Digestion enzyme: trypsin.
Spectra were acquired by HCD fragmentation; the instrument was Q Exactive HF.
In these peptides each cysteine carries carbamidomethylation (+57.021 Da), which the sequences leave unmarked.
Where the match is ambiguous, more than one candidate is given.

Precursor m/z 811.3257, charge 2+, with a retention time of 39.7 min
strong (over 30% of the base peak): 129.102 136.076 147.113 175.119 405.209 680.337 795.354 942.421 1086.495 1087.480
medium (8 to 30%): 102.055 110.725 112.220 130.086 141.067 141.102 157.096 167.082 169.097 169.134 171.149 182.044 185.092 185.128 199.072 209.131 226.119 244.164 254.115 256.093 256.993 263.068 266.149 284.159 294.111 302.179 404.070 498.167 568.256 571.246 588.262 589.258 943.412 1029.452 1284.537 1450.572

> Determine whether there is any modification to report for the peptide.
Yes, specifically oxidation on M5.

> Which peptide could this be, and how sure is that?
DGTDM[+15.9949]GSFDFQTER
Est. probability: 0.99

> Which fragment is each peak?
102.055 [immonium E]; 175.119 [y1]; 256.093 [b3-H2O]; 405.209 [y3]; 680.337 [y5]; 795.354 [y6]; 942.421 [y7]; 1029.452 [y8]; 1086.495 [y9]

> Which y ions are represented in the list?
y1, y3, y5, y6, y7, y8 and y9.

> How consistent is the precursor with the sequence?
Error in ppm: +0.4 (calculated m/z 811.3254).